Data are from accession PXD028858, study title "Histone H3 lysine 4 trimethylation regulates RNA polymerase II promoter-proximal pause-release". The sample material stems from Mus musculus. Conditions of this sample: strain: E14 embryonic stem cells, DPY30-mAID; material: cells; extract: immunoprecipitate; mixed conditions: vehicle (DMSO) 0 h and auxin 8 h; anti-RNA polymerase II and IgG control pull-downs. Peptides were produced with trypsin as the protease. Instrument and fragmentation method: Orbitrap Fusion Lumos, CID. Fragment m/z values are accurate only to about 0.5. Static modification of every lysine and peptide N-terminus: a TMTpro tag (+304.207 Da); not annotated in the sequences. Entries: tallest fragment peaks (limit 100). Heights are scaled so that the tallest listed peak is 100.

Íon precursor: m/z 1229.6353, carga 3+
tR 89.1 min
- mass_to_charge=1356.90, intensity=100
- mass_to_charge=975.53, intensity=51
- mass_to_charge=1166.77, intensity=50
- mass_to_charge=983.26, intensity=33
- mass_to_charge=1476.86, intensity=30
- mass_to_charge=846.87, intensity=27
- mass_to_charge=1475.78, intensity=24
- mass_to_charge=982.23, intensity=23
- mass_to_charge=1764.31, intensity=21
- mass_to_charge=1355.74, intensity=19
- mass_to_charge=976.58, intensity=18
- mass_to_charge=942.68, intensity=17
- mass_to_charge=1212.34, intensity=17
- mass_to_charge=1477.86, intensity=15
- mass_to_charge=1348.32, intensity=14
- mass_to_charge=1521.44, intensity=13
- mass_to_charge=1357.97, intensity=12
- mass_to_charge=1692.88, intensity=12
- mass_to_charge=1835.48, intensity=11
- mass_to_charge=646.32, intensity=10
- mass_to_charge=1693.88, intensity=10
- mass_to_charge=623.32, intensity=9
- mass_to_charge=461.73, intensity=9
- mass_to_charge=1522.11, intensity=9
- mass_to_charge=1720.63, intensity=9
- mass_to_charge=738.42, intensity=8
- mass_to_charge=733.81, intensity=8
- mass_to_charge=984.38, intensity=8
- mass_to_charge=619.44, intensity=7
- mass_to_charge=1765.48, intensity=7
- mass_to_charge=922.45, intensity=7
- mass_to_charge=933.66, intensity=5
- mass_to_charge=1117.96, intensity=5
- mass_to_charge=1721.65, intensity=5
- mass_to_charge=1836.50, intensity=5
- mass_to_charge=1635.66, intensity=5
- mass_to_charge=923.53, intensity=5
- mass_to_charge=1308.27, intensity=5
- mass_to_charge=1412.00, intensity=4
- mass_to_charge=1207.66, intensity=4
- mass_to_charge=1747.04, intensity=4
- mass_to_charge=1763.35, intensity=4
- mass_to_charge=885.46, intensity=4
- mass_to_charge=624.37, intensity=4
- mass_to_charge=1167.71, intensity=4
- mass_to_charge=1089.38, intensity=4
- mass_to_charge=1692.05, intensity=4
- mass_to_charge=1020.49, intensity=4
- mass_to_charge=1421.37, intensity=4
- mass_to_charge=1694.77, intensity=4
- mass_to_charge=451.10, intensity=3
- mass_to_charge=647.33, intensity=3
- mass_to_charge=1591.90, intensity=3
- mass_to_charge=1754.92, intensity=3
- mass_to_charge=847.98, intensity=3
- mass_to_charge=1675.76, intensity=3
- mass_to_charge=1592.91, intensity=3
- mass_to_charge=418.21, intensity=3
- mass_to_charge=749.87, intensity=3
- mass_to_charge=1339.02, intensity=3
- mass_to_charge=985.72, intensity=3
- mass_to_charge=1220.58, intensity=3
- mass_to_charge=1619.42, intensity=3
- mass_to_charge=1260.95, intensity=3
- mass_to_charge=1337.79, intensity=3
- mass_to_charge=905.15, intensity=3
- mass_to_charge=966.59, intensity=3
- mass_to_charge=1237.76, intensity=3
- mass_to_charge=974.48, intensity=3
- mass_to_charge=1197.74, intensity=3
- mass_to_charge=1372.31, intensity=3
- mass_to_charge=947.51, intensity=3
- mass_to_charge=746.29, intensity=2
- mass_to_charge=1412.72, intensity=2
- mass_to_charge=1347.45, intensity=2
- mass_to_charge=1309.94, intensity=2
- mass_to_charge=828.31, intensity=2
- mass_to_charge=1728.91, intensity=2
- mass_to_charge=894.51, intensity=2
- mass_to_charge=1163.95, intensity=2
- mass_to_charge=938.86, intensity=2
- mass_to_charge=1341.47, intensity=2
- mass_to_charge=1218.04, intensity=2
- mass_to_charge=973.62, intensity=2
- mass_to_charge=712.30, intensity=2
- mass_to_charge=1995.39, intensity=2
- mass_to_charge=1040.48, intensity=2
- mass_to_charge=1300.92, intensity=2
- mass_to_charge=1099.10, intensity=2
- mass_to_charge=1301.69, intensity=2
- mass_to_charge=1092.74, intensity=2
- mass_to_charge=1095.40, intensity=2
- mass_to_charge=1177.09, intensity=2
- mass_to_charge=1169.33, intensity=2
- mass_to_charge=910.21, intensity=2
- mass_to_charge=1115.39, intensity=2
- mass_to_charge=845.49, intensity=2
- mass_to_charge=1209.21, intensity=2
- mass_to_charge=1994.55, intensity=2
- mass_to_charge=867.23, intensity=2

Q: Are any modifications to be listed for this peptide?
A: Nope.

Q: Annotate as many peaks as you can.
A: y(5) at 922.45, y(5)^2+ at 461.73, y(8) +TVD at 1237.76, y(12) at 1692.88, y(12)^2+ at 846.87, y(18)^2+ at 1117.96, y(19)^2+ +P at 1166.77, y(22)^2+ +PGE at 1308.27, y(23)^2+ +P at 1356.90, y(24)^2+ +E at 1421.37, y(26)^2+ +SL at 1521.44, b(1) +L at 418.21, b(3) +LD at 646.32, b(6) +SLE at 975.53, b(10) at 1355.74, y(6)-17 at 1020.49, b(10)-18 at 1337.79, b(3) 13C at 647.33, y(5) 13C at 923.53, b(6) 13C at 976.58

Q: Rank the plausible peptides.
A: LLDSLEPPGEPGPSTSIPENDTVDGREEK (99%)

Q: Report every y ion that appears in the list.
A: y5, y8, y12, y18, y19, y22, y23, y24 and y26.

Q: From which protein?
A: TFG protein (Tfg, Q9Z1A1), residues 119 to 147.